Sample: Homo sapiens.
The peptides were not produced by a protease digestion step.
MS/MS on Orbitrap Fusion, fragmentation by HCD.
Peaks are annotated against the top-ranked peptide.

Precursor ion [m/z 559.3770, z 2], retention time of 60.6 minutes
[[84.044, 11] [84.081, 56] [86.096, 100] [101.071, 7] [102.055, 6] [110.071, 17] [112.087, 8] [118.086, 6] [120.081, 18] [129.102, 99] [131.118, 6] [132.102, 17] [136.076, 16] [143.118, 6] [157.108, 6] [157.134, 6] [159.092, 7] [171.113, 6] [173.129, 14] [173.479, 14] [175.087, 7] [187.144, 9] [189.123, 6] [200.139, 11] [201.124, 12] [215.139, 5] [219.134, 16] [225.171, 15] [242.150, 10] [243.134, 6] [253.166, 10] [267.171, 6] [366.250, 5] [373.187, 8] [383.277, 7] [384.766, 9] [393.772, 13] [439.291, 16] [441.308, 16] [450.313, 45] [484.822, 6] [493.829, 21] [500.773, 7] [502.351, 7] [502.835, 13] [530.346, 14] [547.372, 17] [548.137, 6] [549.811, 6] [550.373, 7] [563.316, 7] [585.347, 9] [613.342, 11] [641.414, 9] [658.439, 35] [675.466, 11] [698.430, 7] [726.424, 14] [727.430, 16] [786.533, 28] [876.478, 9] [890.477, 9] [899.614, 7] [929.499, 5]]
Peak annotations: 86.096 L/I immonium, 84.081 K-NH3 immonium, 450.313 b7(2+), 658.439 b5, 786.533 b6, 493.829 b8(2+), 120.081 F immonium, 132.102 y1, 441.308 b7-H2O(2+), 219.134 y2, 530.346 b4, 393.772 b6(2+), 201.124 y2-H2O, 253.166 b2-NH3, 641.414 b5-NH3, 384.766 b6-H2O(2+), 112.087 R-NH3 immonium, 383.277 b3, 550.373 precursor-H2O(2+), 899.614 b7, 502.351 a4, 484.822 b8-H2O(2+), 366.250 b3-NH3
Peptide call: RLLFKKISL, confident, 99%
Modifications: none
Chemical formula: C54H96N14O11
Bond coverage: 6 of 8
Protein: DnaJ homolog subfamily C member 9 (DNAJC9, Q8WXX5)
Protein positions: 102-110
Observed mass: 1116.739 Da